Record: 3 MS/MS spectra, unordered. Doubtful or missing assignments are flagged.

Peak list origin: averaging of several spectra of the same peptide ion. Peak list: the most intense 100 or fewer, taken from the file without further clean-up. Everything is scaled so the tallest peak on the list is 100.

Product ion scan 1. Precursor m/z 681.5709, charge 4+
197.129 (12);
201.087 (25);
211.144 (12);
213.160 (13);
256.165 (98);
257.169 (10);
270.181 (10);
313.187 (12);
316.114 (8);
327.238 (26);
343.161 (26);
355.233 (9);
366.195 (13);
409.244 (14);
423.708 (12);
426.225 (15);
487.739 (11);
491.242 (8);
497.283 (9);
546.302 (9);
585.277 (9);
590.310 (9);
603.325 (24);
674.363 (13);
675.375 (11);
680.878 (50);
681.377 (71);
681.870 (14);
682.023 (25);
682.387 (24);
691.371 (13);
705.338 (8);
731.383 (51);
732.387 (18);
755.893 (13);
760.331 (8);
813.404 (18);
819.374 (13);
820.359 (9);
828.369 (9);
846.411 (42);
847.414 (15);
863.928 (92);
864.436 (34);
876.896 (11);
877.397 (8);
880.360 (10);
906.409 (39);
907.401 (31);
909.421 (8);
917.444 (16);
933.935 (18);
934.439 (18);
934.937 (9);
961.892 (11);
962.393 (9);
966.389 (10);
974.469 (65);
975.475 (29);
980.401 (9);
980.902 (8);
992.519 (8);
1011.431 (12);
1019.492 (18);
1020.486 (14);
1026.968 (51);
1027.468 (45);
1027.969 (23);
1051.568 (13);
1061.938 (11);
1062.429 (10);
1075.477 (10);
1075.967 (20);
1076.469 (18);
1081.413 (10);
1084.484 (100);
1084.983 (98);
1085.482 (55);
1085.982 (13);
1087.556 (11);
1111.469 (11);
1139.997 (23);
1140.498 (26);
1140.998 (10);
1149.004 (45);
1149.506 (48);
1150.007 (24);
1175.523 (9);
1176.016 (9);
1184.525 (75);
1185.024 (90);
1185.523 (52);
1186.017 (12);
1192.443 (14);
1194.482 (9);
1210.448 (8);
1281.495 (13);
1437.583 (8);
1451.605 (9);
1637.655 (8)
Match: QIAAVAEDGEPC(cam)V(diox)TYIGADGAGHYVK
Estimated confidence: 90%
Runners-up: none in contention
Matched intensity: 26% | Order not shown by the fragments: Q1-A3, A4-Y15, Y24-K26
Peak labels:
409.244	y3
546.302	y4
603.325	y5
674.363	y6
731.383	y7
366.195	y7^2+
846.411	y8
423.708	y8^2+
917.444	y9
974.469	y10
487.739	y10^2+
1087.556	y11
313.187	b3
1149.004	b23-H2O^2+
256.165	IAA internal
316.114	AED internal
355.233	IAAV internal
257.169	IAA internal isotope
675.375	y6 isotope
732.387	y7 isotope
847.414	y8 isotope
975.475	y10 isotope
1149.506	b23-H2O^2+ isotope
1150.007	b23-H2O^2+ 2nd isotope

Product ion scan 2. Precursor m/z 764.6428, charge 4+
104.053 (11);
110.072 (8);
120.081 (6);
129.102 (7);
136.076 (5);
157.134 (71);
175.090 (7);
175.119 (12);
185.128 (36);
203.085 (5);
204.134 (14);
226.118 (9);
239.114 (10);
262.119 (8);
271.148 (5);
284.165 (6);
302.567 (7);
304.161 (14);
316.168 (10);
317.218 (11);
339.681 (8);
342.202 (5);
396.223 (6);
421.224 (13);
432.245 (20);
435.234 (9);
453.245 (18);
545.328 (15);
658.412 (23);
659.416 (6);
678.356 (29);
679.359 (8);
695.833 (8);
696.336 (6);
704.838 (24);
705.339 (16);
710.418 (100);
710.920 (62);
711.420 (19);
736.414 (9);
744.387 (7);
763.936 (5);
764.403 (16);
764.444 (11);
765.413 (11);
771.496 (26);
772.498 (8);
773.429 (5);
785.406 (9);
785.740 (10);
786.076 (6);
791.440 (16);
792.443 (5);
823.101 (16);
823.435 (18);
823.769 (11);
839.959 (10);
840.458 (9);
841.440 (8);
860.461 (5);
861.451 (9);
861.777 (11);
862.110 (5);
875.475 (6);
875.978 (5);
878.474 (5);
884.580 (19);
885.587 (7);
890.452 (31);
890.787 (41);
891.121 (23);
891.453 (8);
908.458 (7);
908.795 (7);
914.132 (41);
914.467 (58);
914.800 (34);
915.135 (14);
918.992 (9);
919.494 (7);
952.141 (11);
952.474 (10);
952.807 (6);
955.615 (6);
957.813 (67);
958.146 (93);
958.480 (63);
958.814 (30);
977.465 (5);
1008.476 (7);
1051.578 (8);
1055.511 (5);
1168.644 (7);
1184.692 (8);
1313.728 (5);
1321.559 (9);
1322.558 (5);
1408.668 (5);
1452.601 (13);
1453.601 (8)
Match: AIMASDLGLNPNSAGSDIRVPLPPLTEER + a sodium ion in place of a proton (+21.982 Da) (site open)
Estimated confidence: 99%
Runners-up: none in contention
Peak labels:
175.119	y1
304.161	y2
744.387	y6
841.440	y7
421.224	y7^2+
1051.578	y9
710.418	y12^2+
839.959	y15^2+
875.475	y16^2+
918.992	y17^2+
861.451	y24^3+
890.452	y25^3+
914.132	y26^3+
957.813	y27^3+
185.128	b2
316.168	b3
1008.476	b10
157.134	a2
175.090	MA-CO internal
203.085	MA internal
104.053	immonium M
710.920	y12^2+ isotope
711.420	y12^2+ 2nd isotope
840.458	y15^2+ isotope
861.777	y24^3+ isotope
862.110	y24^3+ 2nd isotope
875.978	y16^2+ isotope
890.787	y25^3+ isotope
891.121	y25^3+ 2nd isotope
891.453	y25^3+ 3rd isotope
914.467	y26^3+ isotope
914.800	y26^3+ 2nd isotope
915.135	y26^3+ 3rd isotope
919.494	y17^2+ isotope
958.146	y27^3+ isotope
958.480	y27^3+ 2nd isotope
958.814	y27^3+ 3rd isotope

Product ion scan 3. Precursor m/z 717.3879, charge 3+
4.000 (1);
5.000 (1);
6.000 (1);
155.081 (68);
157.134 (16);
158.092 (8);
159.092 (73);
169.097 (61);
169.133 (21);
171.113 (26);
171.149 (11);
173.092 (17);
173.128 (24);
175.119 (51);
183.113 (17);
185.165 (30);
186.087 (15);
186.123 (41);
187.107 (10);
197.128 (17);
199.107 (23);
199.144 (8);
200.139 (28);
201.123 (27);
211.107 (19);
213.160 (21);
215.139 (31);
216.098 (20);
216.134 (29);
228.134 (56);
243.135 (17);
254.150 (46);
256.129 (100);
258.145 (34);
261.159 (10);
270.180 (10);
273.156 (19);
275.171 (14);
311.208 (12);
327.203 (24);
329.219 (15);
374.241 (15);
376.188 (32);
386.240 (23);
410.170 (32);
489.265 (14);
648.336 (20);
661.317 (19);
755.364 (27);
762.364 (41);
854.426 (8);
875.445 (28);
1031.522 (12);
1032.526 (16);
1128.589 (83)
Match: SKIFD(cam)FVKPGVITGDDVQK
Estimated confidence: 65%
Runners-up: SK(cam)IFDFVKPGVITGDDVQK [20%]; SKIFDFVK(cam)PGVITGDDVQK [10%]; (cam)-SKIFDFVKPGVITGDDVQK [5%]
Positional isomers that this scan does not fully resolve.
Peak labels under the best match:
275.171	y2
374.241	y3
489.265	y4
661.317	y6
762.364	y7
875.445	y8
1031.522	y10
1128.589	y11
216.134	b2
329.219	b3
648.336	b5
258.145	y2-NH3
199.107	b2-NH3
311.208	b3-H2O
254.150	PGV internal
270.180	GVI internal
1032.526	y10 isotope

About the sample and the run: The sample under study is from Escherichia coli. MS2 fragmentation method: HCD.